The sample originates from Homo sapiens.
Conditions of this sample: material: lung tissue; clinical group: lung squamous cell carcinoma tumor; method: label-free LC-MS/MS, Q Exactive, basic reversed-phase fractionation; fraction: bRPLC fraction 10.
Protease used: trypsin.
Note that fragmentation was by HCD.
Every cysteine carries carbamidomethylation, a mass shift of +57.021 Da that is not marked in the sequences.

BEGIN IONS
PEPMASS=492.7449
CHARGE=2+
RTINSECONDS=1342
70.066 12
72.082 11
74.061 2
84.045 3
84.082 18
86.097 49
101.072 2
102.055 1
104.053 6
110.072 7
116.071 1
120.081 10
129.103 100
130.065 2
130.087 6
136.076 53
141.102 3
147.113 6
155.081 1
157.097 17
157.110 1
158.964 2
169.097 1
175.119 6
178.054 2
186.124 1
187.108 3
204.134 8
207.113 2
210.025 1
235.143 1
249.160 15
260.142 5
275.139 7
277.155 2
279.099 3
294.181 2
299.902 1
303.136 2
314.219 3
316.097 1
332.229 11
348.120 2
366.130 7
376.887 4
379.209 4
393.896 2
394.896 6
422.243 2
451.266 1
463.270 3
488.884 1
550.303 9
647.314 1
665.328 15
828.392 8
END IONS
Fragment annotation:
y1 +K 147.113
y2 +G 204.134
y3 +K 332.229
y4 +M 463.270
y5 +S 550.303
y6 +D 665.328
y7 +Y 828.392
b1 +[Carbamyl]-L 157.097
y1-NH3 130.087
y2-H2O 186.124
y2-NH3 187.108
y3-H2O 314.219
y6-H2O 647.314
a1 129.103
int MK 260.142
int YD 279.099
int YDS-H2O 348.120
int YDS 366.130
K-NH3 immonium 84.082
L/I immonium 86.097
M immonium 104.053
Y immonium 136.076
Proposed peptide: [Carbamyl]-LYDSMKGK (0.99)
Elemental formula: C42H69N11O14S | Explained intensity: 73% | Backbone bonds with an ion: 7 of 7 | Order taken from the database: none